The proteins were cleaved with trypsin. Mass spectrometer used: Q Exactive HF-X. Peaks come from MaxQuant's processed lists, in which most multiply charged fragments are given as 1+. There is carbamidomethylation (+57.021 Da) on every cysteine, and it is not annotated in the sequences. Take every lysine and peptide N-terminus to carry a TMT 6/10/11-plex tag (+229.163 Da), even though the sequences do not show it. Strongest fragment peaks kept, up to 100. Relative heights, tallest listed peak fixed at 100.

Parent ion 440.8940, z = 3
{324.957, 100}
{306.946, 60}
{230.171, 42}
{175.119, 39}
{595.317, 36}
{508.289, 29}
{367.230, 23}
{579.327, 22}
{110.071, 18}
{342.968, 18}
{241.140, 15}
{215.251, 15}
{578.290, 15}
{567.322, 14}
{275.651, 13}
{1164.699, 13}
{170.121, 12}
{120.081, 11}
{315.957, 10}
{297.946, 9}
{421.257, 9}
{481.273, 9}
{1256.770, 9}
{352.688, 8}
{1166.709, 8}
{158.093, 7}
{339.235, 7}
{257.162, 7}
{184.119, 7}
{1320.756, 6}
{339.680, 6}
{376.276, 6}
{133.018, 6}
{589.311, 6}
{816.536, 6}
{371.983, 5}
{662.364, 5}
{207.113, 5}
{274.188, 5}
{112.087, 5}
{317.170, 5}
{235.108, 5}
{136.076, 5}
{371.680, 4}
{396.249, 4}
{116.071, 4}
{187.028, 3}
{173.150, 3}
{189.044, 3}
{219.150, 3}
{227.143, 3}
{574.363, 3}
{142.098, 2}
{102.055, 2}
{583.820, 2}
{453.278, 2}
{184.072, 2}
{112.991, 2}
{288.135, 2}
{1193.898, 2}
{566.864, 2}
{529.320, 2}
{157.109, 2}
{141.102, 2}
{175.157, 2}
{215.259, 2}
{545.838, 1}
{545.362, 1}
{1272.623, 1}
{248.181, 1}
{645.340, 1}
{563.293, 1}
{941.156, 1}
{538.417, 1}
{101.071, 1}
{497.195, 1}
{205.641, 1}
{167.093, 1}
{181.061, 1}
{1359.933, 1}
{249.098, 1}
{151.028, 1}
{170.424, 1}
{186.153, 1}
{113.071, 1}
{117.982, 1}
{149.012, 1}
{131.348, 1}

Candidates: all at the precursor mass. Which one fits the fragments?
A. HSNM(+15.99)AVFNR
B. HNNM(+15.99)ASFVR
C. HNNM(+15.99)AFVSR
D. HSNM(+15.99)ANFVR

Pick B, HNNM(+15.99)ASFVR.

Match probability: 99%
Identified fragments: [(110.071, "Imm-H"), (112.087, "Imm-R-NH3"), (120.081, "Imm-F"), (157.109, "y1-H2O"), (158.093, "y1-NH3"), (175.119, "y1"), (184.119, "b1++"), (230.171, "cleaved tag"), (241.140, "b2++"), (257.162, "y2-NH3"), (274.188, "y2"), (339.235, "a1"), (367.230, "b1"), (371.680, "b4++"), (421.257, "y3"), (453.278, "a2"), (481.273, "b2"), (508.289, "y4"), (567.322, "a3"), (578.290, "b3-NH3"), (579.327, "y5"), (595.317, "b3"), (662.364, "y6-CH4SO")]